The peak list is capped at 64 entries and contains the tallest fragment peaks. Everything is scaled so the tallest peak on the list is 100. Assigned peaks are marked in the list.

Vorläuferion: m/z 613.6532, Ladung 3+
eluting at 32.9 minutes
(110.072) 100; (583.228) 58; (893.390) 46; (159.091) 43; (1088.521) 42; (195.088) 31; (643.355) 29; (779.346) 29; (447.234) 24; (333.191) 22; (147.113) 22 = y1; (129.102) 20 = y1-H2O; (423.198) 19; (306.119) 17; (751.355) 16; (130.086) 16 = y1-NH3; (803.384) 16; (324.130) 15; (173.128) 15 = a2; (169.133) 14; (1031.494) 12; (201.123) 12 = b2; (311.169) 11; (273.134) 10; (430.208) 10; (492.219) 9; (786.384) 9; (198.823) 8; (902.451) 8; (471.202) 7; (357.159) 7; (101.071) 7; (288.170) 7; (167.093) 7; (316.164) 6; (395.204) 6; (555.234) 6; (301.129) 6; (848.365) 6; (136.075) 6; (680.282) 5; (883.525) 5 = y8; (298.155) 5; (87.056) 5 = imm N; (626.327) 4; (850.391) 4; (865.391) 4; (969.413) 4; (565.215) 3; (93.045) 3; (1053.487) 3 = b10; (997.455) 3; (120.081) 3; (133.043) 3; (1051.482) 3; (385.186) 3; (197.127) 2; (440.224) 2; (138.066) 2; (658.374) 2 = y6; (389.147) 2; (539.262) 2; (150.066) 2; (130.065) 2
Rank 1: TVVPDSNENPKPAETLK (prob. 0.90)
PTMs: none | Monoisotopic mass: 1837.9422 Da | Intensity explained: 12% | Observed mass: 1837.938 Da
Probably co-isolated: HGEVC(+57.02)PVNWK [z=2] - 195.088: b2, 324.130: b3, 333.191: y2, 423.198: b4, 447.234: y3, 583.228: b5, 643.355: y5, 680.282: b6, 779.346: b7, 803.384: y6, 893.390: b8, 902.451: y7, 1031.494: y8, 1088.521: y9

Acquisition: Sample source (organism): Schistosoma mansoni. Proteins were subjected to digestion with trypsin. Data acquired on Q Exactive HF.